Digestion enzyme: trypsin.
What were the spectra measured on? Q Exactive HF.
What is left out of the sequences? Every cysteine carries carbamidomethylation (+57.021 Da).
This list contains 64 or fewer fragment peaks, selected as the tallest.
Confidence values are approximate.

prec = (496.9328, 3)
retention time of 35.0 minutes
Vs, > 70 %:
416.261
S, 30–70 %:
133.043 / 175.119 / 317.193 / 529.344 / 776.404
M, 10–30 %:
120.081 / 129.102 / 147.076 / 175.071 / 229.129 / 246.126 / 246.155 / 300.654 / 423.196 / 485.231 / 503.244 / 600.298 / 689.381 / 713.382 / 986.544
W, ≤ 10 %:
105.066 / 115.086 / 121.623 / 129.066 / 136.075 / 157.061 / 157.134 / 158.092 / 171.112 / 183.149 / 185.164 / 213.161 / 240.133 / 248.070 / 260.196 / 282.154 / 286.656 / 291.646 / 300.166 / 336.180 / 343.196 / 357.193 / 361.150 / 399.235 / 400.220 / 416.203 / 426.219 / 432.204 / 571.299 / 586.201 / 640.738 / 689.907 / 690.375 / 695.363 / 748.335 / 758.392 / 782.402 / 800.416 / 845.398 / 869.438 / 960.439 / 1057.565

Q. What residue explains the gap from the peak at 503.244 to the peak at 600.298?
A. The difference is 97.054, which corresponds to proline (P), residue mass 97.053.

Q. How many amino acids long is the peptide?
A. Residue count: 14.

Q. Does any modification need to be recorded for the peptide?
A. Modifications to report: none.

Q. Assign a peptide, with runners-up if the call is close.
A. SSEKAPLSCLVAAR (confidence 99%)

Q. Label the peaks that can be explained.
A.
mz,ion
133.043,imm(C(cam))
147.076,a2+
157.061,b2-H2O+
158.092,y1-NH3+
171.112,VA internal
175.071,b2+
175.119,y1+
185.164,LV-CO internal
213.161,LV internal
229.129,y2-NH3+
246.155,y2+
248.070,SC internal
291.646,b6-H2O++
300.166,y3-NH3+
300.654,b6++
317.193,y3+
357.193,b7++
399.235,y4-NH3+
416.261,y4+
432.204,b4+
485.231,b5-H2O+
503.244,b5+
529.344,y5+
600.298,b6+
689.381,y6+
695.363,b7-H2O+
713.382,b7+
758.392,y7-H2O+
776.404,y7+
782.402,b8-H2O+
800.416,b8+
960.439,b9+
986.544,y9+

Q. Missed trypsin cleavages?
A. 1 altogether: after K4.

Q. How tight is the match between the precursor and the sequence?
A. A theoretical m/z of 496.9328 puts the error at 0.0 ppm.

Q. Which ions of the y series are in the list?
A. y1, y2, y3, y4, y5, y6, y7 and y9.

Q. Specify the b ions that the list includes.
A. b2, b4, b5, b6, b7, b8 and b9.